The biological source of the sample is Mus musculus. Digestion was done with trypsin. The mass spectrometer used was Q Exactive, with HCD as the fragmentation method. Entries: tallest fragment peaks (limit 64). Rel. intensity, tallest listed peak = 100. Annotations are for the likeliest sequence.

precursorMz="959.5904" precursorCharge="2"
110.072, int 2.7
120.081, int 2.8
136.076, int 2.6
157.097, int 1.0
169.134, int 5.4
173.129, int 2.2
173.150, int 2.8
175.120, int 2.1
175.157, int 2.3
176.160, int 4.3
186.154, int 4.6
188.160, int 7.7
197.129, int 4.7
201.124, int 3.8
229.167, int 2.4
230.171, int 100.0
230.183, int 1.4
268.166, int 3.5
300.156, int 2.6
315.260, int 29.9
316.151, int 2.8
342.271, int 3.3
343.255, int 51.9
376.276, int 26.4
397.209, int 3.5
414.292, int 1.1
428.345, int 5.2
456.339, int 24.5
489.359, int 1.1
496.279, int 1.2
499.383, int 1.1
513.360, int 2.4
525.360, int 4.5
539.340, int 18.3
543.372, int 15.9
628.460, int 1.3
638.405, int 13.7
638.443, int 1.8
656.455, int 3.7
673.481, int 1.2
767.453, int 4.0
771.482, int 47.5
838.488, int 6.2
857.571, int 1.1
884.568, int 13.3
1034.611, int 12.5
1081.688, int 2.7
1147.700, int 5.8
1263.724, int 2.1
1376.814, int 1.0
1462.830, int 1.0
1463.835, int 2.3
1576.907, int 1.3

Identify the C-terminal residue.
That is lysine (K).

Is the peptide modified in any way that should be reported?
Yes; a TMT 6/10/11-plex tag on the N-terminus and a TMT 6/10/11-plex tag on K13.

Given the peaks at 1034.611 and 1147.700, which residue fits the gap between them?
The step is 113.089; leucine or isoleucine (L/I) has residue mass 113.084 and matches it.

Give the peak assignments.
376.276 y1
539.340 y2
638.405 y3
767.453 y4
838.488 y5
1034.611 y7
1147.700 y8
1462.830 y11
343.255 b1
456.339 b2
543.372 b3
656.455 b4
771.482 b5
884.568 b6
525.360 b3-18
638.443 b4-18
315.260 a1
428.345 a2
628.460 a4
169.134 int PV-28
173.129 int IS-28
197.129 int PV
201.124 int IS
268.166 int PVA
300.156 int VAE
316.151 int SLD
397.209 int PVAE
496.279 int PVAEV
136.076 Imm-Y
230.171 tag ion

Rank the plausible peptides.
[TMT6plex]-IISLDLPVAEVYK[TMT6plex] [confident]

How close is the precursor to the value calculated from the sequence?
Error +3.6 ppm vs. calculated m/z 959.5869.

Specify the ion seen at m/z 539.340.
The identity of the m/z 539.340 peak is y2: the last 2 residues (YK), charge 1+.